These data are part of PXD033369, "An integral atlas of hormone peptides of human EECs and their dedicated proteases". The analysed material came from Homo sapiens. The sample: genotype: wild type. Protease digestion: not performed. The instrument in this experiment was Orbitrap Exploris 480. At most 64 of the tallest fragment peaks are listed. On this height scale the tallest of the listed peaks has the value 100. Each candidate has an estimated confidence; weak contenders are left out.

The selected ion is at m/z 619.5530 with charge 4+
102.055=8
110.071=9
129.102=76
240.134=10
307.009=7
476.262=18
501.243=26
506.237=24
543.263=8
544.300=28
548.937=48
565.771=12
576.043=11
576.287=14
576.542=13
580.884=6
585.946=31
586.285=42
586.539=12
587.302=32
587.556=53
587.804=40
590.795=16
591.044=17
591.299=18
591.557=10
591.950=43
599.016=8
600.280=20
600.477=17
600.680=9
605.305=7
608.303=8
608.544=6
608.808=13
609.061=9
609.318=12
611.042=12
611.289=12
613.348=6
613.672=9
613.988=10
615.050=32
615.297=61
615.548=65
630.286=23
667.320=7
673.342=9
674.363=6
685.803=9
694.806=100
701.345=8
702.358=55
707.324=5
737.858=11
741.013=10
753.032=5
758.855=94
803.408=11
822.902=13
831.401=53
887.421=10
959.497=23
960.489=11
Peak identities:
| m/z | ion |
|---|---|
| 102.055 | imm(E) |
| 476.262 | b4 |
| 501.243 | y9^2 |
| 506.237 | y13^3 |
| 544.300 | b9^2 |
| 548.937 | y14^3 |
| 591.950 | y15^3 |
| 615.050 | precursor-H2O^4 |
| 615.297 | precursor-NH3^4 |
| 615.548 | precursor-NH3^4 isotope |
| 630.286 | y11^2 |
| 667.320 | y17^3 |
| 673.342 | b11^2 |
| 674.363 | a6 |
| 685.803 | y12-H2O^2 |
| 694.806 | y12^2 |
| 702.358 | b6 |
| 737.858 | b12^2 |
| 758.855 | y13^2 |
| 803.408 | a7 |
| 822.902 | y14^2 |
| 831.401 | b7 |
| 887.421 | y15^2 |
| 959.497 | b8 |
Match: VRGYPEEKKEEEGSANRRPED, 90%
Mods: none
Elemental formula: C102H163N33O39
Mass error: +1.7 ppm
Share of listed intensity explained: 55%
Bonds covered: 8 of 20
Protein: Chromogranin-A (CHGA, P10645)
Residues whose order the peaks leave open: V1-Y4, P5-E6, G13-D21